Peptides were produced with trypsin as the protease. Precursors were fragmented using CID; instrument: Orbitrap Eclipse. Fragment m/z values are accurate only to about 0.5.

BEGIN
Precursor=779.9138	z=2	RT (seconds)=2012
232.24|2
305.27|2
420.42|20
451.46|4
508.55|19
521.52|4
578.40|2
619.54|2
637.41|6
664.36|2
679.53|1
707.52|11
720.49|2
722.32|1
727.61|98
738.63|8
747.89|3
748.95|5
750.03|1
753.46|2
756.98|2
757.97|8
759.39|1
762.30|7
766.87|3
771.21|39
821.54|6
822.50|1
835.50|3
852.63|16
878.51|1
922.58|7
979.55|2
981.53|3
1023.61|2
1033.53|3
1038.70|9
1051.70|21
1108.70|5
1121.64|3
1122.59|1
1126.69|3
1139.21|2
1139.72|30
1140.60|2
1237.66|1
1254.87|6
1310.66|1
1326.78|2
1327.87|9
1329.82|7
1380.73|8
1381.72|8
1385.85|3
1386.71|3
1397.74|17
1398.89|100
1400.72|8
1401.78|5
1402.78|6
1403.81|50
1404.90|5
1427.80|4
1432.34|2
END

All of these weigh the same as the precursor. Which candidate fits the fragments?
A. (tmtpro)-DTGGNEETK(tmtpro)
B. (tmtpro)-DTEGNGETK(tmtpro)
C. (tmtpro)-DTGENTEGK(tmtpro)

C fits best.

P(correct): 0.99
Assignments:
precursor-H2O 2+: 771.21
y(8): 1139.72
b(7): 1051.70
b(1): 420.42
y(2): 508.55
y(5): 852.63
b(4): 707.52
y(7): 1038.70
y(4): 738.63
b(6): 922.58
b(5): 821.54
y(3): 637.41
b(8): 1108.70
y(1): 451.46
b(2): 521.52
b(7)-H2O: 1033.53
y(5)-NH3: 835.50
y(8)-H2O: 1121.64
y(6): 981.53
y(8) 13C: 1140.60
b(3): 578.40
y(8)-H2O 13C: 1122.59
b(5) 13C: 822.50